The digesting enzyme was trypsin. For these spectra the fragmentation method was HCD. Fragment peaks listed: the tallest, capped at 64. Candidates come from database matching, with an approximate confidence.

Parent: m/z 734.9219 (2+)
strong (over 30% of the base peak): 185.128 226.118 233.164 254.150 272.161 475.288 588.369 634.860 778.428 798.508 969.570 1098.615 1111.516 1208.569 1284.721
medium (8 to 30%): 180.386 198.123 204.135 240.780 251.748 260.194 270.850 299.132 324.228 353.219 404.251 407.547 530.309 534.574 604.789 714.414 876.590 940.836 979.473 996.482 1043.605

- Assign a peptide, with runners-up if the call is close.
  1. ALSVEGNPLLASLGK: 99%

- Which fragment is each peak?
  y2 204.135; y4 404.251; y5 475.288; y6 588.369; y8 798.508; y10 969.570; y11 1098.615; y13 1284.721; b2 185.128; b3 272.161; b3-18 254.150; b4-18 353.219; internal PLL 324.228

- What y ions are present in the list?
  y2, y4, y5, y6, y8, y10, y11 and y13.